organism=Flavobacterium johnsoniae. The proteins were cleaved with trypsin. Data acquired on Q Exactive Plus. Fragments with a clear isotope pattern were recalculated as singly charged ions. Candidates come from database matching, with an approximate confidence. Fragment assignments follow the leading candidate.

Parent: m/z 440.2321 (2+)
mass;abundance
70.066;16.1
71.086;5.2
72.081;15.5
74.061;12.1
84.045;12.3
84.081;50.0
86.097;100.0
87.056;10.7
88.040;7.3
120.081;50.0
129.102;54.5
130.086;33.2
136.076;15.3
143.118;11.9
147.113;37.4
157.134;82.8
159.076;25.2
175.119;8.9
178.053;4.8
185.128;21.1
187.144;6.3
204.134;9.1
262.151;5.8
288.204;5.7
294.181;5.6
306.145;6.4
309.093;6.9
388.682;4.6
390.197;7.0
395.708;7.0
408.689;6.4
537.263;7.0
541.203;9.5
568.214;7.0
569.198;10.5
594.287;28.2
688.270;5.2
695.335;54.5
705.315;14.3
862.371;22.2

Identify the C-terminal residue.
K, lysine.

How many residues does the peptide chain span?
The peptide has 8 residues.

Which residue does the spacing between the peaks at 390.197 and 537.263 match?
They sit 147.066 apart, and that matches phenylalanine (F) (residue mass 147.068).

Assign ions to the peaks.
74.061 (imm(T)), 84.081 (imm(K-NH3)), 86.097 (imm(L/I)), 120.081 (imm(F)), 129.102 (y1-H2O+), 130.086 (y1-NH3+), 147.113 (y1+), 157.134 (a2+), 159.076 (TG internal), 185.128 (b2+), 204.134 (y2+), 306.145 (TGF internal), 390.197 (y3+), 395.708 (y7-H2O++), 537.263 (y4+), 594.287 (y5+), 695.335 (y6+)

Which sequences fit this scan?
ALTGFE[Carbamidomethyl]GK - 90%

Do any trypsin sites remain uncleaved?
Missed cleavages: none.

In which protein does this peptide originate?
Chemotaxis protein MotB (SAMN05444388_10823, A0A1M6PAU9), residues 165 to 172.